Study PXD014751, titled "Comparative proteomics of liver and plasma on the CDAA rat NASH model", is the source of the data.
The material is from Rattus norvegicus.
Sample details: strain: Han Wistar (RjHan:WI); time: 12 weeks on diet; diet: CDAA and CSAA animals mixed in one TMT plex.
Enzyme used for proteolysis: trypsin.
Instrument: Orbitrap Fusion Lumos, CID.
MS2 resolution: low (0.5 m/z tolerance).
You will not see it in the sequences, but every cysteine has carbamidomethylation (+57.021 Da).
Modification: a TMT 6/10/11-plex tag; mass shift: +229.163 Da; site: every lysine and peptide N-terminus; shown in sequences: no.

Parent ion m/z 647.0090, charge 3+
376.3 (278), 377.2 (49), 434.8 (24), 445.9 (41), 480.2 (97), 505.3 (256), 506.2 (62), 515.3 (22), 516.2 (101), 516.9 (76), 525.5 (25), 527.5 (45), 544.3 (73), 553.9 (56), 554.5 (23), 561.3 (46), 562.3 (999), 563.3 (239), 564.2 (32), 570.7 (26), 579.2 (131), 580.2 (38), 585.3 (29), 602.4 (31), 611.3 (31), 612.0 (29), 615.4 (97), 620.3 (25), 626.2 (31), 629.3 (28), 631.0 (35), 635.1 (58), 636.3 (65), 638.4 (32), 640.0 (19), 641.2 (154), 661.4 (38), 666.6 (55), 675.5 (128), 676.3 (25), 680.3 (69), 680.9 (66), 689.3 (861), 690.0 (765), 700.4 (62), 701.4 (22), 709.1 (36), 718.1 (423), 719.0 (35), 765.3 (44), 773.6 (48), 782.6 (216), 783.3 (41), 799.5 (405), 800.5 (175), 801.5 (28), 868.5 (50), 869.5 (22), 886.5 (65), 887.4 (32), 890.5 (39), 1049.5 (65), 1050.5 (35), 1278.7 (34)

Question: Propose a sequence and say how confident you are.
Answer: NQLDVSYGDGVGEK, 0.99

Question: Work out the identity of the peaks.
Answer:
y1: 376.3
y1 iso1: 377.2
y7(2+): 445.9
y2: 505.3
y2 iso1: 506.2
b7-18(2+): 516.2
y8(2+): 527.5
y3-18: 544.3
b8(2+): 553.9
y3: 562.3
y3 iso1: 563.3
y9(2+): 570.7
b3: 585.3
y10(2+): 620.3
p-18(3+): 641.2
y4: 661.4
b11(2+): 689.3
b12(2+): 718.1
b13(2+): 782.6
b5: 799.5
b5 iso1: 800.5
b6-18: 868.5
b6: 886.5
b6 iso1: 887.4
y7: 890.5
b7: 1049.5
b7 iso1: 1050.5
b10: 1278.7

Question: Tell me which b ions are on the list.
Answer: b3, b5, b6, b7, b8, b10, b11, b12 and b13.